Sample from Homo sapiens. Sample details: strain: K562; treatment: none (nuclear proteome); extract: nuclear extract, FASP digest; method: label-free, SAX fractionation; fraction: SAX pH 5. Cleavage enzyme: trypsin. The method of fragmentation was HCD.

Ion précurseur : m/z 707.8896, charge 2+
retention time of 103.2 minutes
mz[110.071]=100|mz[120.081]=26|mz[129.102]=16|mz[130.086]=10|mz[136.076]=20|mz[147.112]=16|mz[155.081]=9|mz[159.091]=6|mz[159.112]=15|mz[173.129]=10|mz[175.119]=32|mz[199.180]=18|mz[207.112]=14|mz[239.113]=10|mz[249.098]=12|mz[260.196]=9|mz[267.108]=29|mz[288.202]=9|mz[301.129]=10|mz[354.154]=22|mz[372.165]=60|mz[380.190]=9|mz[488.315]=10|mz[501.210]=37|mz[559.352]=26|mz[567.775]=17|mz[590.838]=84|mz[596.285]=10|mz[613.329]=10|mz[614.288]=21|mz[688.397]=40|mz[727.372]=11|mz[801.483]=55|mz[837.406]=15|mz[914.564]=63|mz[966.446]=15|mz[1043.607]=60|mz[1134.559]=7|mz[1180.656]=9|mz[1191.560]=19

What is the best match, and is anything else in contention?
AYHELLEASLLR [0.99]

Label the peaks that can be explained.
110.071 is immonium H; 136.076 is immonium Y; 175.119 is y1; 207.112 is a2; 239.113 is internal HE-CO; 249.098 is internal HE-H2O; 267.108 is internal HE; 288.202 is y2; 301.129 is internal YH; 354.154 is b3-H2O; 372.165 is b3; 380.190 is internal HEL; 488.315 is y4; 501.210 is b4; 559.352 is y5; 590.838 is y10^2; 596.285 is b5-H2O; 614.288 is b5; 688.397 is y6; 727.372 is b6; 801.483 is y7; 914.564 is y8; 1043.607 is y9; 1180.656 is y10